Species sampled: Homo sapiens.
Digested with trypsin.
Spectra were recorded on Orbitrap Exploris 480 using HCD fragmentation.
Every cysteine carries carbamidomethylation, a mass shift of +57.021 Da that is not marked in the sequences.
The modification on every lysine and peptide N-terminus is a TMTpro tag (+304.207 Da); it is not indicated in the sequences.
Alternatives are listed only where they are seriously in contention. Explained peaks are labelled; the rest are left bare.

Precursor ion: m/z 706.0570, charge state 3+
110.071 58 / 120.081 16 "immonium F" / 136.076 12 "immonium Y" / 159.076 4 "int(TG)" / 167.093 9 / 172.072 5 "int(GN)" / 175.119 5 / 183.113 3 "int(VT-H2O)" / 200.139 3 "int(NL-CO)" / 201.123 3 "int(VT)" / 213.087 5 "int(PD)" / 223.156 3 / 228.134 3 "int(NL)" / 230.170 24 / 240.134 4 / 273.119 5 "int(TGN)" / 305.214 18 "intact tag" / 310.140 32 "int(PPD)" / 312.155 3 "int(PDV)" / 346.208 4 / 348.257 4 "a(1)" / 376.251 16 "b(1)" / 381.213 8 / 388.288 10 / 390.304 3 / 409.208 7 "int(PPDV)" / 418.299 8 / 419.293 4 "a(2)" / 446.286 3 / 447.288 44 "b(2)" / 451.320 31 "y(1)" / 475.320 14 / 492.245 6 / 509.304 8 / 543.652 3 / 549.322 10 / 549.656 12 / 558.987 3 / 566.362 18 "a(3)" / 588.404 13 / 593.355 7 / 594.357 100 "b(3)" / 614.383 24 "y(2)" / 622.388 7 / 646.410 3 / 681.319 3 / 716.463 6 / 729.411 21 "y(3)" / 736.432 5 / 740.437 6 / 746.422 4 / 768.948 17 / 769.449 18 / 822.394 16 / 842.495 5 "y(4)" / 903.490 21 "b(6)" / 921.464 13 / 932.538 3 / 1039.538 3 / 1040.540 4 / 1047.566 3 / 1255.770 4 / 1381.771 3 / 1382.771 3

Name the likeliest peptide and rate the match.
AAFPPDVTGNLDYK
Estimated confidence: 0.99

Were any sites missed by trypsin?
Missed sites: 0.

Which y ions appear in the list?
y1, y2, y3 and y4.

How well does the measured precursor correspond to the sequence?
The m/z calculates to 706.0572, so the error is -0.3 ppm.